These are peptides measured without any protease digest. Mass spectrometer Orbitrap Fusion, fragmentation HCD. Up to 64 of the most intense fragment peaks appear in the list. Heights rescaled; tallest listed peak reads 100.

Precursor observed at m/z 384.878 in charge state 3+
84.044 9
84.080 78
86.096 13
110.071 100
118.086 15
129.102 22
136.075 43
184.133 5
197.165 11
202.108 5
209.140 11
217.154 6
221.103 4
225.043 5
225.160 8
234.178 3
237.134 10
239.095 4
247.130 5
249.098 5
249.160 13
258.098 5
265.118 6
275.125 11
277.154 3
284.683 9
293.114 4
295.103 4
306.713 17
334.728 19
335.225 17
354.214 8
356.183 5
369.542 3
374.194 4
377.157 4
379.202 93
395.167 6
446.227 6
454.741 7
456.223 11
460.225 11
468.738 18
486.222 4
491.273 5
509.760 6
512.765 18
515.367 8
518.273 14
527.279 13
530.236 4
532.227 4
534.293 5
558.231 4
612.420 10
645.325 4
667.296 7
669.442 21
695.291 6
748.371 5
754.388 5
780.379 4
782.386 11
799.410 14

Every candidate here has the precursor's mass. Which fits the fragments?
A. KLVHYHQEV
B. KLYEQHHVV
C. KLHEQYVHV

Answer: B, KLYEQHHVV.

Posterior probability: 99%
Peaks accounted for: 110.071 = imm. H, 379.202 = precursor-NH3+++, 84.080 = imm. K-NH3, 136.075 = imm. Y, 512.765 = y8++, 468.738 = b7++, 118.086 = y1+, 799.410 = b6+, 518.273 = b8++, 86.096 = imm. L/I, 249.160 = internal LY-CO, 782.386 = b6-NH3+, 209.140 = internal HV-CO, 456.223 = y7++, 460.225 = b7-NH3++, 275.125 = internal HH, 237.134 = internal HV, 84.044 = imm. E-H2O, 354.214 = y3+, 225.160 = b2-NH3+, 395.167 = internal EQH, 217.154 = y2+, 265.118 = internal YE-CO, 509.760 = b8-NH3++, 491.273 = y4+, 247.130 = internal HH-CO, 748.371 = y6+, 534.293 = b4+, 532.227 = internal EQHH, 377.157 = internal EQH-H2O, 558.231 = internal YEQH, 374.194 = internal HHV, 645.325 = b5-NH3+, 293.114 = internal YE, 277.154 = internal LY